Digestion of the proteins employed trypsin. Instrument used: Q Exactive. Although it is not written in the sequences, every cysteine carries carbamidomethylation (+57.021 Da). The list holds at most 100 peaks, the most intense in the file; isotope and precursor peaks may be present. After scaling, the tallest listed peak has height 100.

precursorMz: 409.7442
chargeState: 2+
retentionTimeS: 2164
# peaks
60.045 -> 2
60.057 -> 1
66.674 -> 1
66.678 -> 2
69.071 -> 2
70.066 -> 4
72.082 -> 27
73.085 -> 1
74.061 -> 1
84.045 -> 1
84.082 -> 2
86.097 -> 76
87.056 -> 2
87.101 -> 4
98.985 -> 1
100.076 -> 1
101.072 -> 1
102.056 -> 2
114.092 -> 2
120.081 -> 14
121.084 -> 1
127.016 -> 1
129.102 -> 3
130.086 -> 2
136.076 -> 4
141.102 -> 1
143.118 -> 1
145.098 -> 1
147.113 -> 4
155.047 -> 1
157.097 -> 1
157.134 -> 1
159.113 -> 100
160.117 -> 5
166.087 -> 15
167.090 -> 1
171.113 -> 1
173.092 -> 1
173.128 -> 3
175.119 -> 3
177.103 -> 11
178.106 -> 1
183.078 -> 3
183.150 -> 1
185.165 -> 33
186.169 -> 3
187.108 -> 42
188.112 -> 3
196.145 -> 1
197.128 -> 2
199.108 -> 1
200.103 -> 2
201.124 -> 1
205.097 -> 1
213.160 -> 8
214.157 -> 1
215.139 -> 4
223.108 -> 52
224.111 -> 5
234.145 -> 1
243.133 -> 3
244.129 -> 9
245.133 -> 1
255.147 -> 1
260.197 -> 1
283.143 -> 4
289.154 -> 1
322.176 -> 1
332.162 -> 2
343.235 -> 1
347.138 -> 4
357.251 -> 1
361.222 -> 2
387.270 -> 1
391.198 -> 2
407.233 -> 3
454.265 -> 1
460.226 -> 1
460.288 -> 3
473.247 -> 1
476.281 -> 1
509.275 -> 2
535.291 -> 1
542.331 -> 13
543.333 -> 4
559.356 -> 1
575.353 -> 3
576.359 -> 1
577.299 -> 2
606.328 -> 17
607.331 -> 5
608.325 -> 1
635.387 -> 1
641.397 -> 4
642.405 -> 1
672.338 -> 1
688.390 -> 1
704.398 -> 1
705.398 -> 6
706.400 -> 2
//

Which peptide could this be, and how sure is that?
1. IVAQM(ox)LK (prob. 99%)

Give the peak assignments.
147.113 [y1] | 260.197 [y2] | 407.233 [y3] | 535.291 [y4] | 606.328 [y5] | 705.398 [y6] | 213.160 [b2] | 129.102 [y1-H2O] | 130.086 [y1-NH3] | 343.235 [y3-CH4SO] | 542.331 [y5-CH4SO] | 641.397 [y6-CH4SO] | 185.165 [a2] | 347.138 [internal-AQM(ox)] | 460.226 [internal-AQM(ox)L] | 72.082 [Imm-V] | 84.045 [Imm-Q-NH3] | 84.082 [Imm-K-NH3] | 86.097 [Imm-L/I] | 101.072 [Imm-Q] | 73.085 [Imm-V isotope] | 87.101 [Imm-L/I isotope] | 186.169 [a2 isotope] | 543.333 [y5-CH4SO isotope] | 607.331 [y5 isotope] | 642.405 [y6-CH4SO isotope] | 706.400 [y6 isotope]

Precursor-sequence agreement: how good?
A theoretical m/z of 409.7439 puts the error at +0.8 ppm.

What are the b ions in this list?
b2.

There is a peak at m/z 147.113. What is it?
mz=147.113; ion=y1; description=the last residue (K), charge 1+

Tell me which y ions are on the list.
y1, y2, y3, y4, y5 and y6.